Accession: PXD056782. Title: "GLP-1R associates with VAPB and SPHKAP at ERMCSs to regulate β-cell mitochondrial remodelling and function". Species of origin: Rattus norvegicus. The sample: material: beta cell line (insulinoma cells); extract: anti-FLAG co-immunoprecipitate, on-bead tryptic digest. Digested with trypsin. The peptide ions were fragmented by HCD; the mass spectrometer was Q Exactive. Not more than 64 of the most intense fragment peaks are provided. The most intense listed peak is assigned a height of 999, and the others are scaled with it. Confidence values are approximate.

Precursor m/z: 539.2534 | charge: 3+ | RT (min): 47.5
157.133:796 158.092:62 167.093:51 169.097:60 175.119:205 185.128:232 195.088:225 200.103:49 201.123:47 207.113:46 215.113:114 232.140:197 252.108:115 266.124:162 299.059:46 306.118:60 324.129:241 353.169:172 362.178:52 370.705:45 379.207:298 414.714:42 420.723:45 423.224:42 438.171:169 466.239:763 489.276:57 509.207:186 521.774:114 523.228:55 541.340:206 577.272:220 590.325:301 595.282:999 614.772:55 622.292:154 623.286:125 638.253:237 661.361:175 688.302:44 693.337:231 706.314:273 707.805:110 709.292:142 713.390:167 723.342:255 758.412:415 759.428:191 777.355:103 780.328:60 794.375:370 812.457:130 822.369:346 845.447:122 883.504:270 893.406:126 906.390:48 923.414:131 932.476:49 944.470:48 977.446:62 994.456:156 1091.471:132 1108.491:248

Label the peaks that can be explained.
175.119 (y1 +R), 232.140 (y2 +G), 379.207 (y3 +F), 466.239 (y4 +S), 595.282 (y5 +E), 723.342 (y6 +Q), 362.178 (y6++), 794.375 (y7 +A), 923.414 (y8 +E), 994.456 (y9 +A), 1108.491 (y10 +N), 623.286 (y11++ +H), 185.128 (b2 +AI), 622.292 (b6), 693.337 (b7 +A), 822.369 (b8 +E), 893.406 (b9 +A), 158.092 (y1-NH3), 215.113 (y2-NH3), 577.272 (y5-H2O), 706.314 (y6-NH3), 353.169 (y6-H2O++), 777.355 (y7-NH3), 906.390 (y8-NH3), 1091.471 (y10-NH3), 614.772 (y11-NH3++), 707.805 (y13-NH3++), 157.133 (a2), 200.103 (internal AQ), 252.108 (internal HN), 324.129 (internal DAH), 438.171 (internal DAHN)

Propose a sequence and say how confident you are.
AIDAHNAEAQESFGR
Conf.: high